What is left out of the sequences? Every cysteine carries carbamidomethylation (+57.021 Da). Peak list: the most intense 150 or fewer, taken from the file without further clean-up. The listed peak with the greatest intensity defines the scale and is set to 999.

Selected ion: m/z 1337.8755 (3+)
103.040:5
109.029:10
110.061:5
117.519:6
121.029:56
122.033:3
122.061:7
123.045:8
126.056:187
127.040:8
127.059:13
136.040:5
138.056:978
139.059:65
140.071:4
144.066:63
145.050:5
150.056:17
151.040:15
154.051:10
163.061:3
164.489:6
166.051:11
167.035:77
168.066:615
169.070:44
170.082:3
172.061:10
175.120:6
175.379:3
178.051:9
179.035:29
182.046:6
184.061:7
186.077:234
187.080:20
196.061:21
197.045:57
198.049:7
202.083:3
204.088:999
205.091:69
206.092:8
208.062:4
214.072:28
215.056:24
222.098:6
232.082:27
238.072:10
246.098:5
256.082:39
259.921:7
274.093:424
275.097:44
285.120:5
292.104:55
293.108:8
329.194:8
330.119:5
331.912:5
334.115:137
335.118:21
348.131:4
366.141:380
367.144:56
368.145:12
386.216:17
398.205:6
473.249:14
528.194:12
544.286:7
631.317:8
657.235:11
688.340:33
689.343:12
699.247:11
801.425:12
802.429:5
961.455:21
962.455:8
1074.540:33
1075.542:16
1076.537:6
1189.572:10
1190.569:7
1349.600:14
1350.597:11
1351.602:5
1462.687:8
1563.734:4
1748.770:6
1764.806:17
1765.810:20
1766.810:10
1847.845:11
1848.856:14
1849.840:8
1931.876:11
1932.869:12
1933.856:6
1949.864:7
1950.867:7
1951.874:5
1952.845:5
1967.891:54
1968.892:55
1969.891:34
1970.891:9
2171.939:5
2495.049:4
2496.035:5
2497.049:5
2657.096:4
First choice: N[Glycan:HexNAc5Hex4NeuAc2]STLCDLCIGSASGPGR via the M+1 peak 0.90
PTMs: an N-glycan of composition HexNAc5Hex4NeuAc2 on N1 | Elemental formula: C155H256N30O88S2 | Calculated mass: 4009.5921 Da | Explained intensity: 80% | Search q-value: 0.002 | Neutral mass: 4010.605 Da (M+1 peak)
Peak identities:
- 138.056: ox HexNAc fragment
- 139.059: ox HexNAc fragment isotope
- 144.066: ox HexNAc fragment
- 168.066: ox HexNAc-2H2O
- 169.070: ox HexNAc-2H2O isotope
- 186.077: ox HexNAc-H2O
- 187.080: ox HexNAc-H2O isotope
- 204.088: ox HexNAc
- 205.091: ox HexNAc isotope
- 206.092: ox HexNAc 2nd isotope
- 274.093: ox NeuAc-H2O
- 275.097: ox NeuAc-H2O isotope
- 292.104: ox NeuAc
- 293.108: ox NeuAc isotope
- 366.141: ox HexHexNAc
- 367.144: ox HexHexNAc isotope
- 368.145: ox HexHexNAc 2nd isotope
- 386.216: y4
- 473.249: y5
- 528.194: ox Hex2HexNAc
- 657.235: ox HexHexNAcNeuAc
- 688.340: y8
- 689.343: y8 isotope
- 801.425: y9
- 802.429: y9 isotope
- 961.455: y10
- 962.455: y10 isotope
- 1074.540: y11
- 1075.542: y11 isotope
- 1076.537: y11 2nd isotope
- 1349.600: y13
- 1350.597: y13 isotope
- 1351.602: y13 2nd isotope
- 1764.806: Y0
- 1765.810: Y0 isotope
- 1766.810: Y0 2nd isotope
- 1967.891: Y1
- 1968.892: Y1 isotope
- 1969.891: Y1 2nd isotope
- 1970.891: Y1 3rd isotope

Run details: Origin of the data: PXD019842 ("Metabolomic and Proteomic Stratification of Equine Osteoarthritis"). Organism(s): Equus caballus. Sample conditions: material: synovial fluid; extract: native (no depletion). The digesting enzyme was trypsin. Acquired on Q Exactive.